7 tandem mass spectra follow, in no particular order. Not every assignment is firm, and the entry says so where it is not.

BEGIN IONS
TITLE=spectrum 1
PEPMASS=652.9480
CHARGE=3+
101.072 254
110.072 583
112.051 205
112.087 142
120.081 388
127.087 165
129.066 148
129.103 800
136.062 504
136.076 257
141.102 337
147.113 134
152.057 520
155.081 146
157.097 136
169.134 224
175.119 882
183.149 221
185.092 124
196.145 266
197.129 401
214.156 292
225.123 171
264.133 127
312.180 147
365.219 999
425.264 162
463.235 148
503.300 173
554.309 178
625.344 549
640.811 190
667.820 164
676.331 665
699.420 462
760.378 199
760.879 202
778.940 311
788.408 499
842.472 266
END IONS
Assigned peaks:
* 175.119 = y1 +R
* 312.180 = y2 +H
* 425.264 = y3 +I
* 554.309 = y4 +E
* 625.344 = y5 +A
* 788.408 = y6 +Y
* 463.235 = y7 2+ +H
* 640.811 = y11-H3PO4 2+
* 676.331 = y12-H3PO4 2+
* 225.123 = b2-NH3
* 101.072 = a1
* 214.156 = a2
* 110.072 = imm. H
* 112.087 = imm. R-NH3
* 136.076 = imm. Y
Best match: QLS[+79.9663]VAS[+79.9663]ATNHYAEIHR
Posterior probability: 0.75
Next best: QLS[+79.9663]VASAT[+79.9663]NHYAEIHR 0.25
The peaks do not settle the modification site.
Precursor neutral mass: 1955.822 Da

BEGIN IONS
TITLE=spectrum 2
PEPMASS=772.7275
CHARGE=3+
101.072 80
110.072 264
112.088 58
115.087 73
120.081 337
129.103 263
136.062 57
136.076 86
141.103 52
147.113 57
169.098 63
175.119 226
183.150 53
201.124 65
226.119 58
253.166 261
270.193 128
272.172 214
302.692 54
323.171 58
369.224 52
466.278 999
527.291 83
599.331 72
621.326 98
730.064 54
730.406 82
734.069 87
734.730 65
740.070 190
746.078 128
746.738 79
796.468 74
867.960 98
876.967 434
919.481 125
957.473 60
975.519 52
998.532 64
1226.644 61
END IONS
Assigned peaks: none made
Best match: none found
Precursor neutral mass: 2315.161 Da

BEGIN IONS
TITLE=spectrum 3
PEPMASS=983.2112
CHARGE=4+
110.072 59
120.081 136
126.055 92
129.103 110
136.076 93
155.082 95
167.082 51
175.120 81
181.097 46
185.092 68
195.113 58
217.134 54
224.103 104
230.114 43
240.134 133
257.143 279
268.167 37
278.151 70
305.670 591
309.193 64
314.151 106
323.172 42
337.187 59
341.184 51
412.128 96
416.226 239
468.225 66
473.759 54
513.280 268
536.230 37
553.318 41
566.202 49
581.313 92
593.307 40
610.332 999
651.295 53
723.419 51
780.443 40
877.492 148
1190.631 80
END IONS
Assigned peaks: none made
Best match: no peptide assigned
Precursor neutral mass: 3928.816 Da

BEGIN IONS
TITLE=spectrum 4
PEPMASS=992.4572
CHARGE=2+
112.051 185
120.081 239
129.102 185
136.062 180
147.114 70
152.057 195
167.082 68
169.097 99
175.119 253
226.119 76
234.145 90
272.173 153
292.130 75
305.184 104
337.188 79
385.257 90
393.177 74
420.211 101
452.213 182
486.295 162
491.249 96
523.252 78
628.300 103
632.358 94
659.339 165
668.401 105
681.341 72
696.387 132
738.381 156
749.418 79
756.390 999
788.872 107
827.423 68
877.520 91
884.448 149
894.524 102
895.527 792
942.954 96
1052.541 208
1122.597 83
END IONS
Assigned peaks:
* 147.114 = y1 +K
* 234.145 = y2 +S
* 305.184 = y3 +A
* 420.211 = y4 +D
* 491.249 = y5 +A
* 659.339 = y7 +PA
* 756.390 = y8 +P
* 827.423 = y9 +A
* 884.448 = y10 +G
* 1052.541 = y12 +PA
* 393.177 = b4
* 129.102 = y1-H2O
* 738.381 = y8-H2O
* 226.119 = internal PAG
* 292.130 = internal SFG
* 337.188 = internal APPA
* 452.213 = internal PPAAD
* 523.252 = internal PPAADA
* 120.081 = imm. F
Best match: TSFGLGSTT[+79.9663]PAGAPPAADASK
Posterior probability: 0.55
Next best: TSFGLGS[+79.9663]TTPAGAPPAADASK 0.20; TSFGLGST[+79.9663]TPAGAPPAADASK 0.15
The peaks do not settle the modification site.
Precursor neutral mass: 1982.900 Da

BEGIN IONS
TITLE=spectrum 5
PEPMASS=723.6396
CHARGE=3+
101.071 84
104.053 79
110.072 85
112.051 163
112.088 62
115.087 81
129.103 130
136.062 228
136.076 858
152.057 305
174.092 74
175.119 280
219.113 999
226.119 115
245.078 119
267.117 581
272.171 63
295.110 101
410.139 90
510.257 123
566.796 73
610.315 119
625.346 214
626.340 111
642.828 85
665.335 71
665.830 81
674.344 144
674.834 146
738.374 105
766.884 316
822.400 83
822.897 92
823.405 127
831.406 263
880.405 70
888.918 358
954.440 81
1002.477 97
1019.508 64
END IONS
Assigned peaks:
* 175.119 = y1 +R
* 880.405 = y17 2+
* 295.110 = b2 +YM
* 410.139 = b3 +D
* 1019.508 = y10-H3PO4
* 510.257 = y10-H3PO4 2+
* 566.796 = y11-H3PO4 2+
* 610.315 = y12-H3PO4 2+
* 674.344 = y13-H3PO4 2+
* 738.374 = y15-H3PO4 2+
* 766.884 = y16-H3PO4 2+
* 831.406 = y17-H3PO4 2+
* 888.918 = y18-H3PO4 2+
* 954.440 = y19-H3PO4 2+
* 267.117 = a2
* 245.078 = internal DE
* 101.071 = imm. Q
* 104.053 = imm. M
* 112.088 = imm. R-NH3
* 136.076 = imm. Y
* 674.834 = y13-H3PO4 2+ isotope
Best match: YMDEGGAQSISGPSAGS[+79.9663]RYR
Posterior probability: 0.35
Next best: YMDEGGAQSIS[+79.9663]GPSAGSRYR 0.35; YMDEGGAQSISGPS[+79.9663]AGSRYR 0.30
The peaks do not settle the modification site.
Precursor neutral mass: 2167.897 Da

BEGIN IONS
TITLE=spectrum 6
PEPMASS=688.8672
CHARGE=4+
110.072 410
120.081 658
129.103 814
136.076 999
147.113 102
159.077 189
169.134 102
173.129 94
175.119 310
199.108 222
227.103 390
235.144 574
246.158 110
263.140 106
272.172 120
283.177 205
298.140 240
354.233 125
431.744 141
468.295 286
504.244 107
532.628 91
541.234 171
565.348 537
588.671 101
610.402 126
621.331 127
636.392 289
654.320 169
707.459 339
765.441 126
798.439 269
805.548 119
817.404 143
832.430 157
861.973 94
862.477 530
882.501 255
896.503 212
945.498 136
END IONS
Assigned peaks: none made
Best match: unidentified
Precursor neutral mass: 2751.440 Da

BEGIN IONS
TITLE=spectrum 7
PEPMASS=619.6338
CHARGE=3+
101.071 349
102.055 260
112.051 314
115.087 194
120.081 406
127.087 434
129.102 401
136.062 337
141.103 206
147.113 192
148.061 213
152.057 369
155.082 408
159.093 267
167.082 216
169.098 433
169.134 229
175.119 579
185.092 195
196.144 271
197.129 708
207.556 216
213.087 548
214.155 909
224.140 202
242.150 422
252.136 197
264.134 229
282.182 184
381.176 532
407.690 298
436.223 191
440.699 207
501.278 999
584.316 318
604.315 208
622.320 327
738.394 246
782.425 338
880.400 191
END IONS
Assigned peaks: none made
Best match: not identified
Precursor neutral mass: 1855.880 Da

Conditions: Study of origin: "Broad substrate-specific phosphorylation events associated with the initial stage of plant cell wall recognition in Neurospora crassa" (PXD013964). Organism(s): Neurospora crassa. What were the spectra measured on? Q Exactive.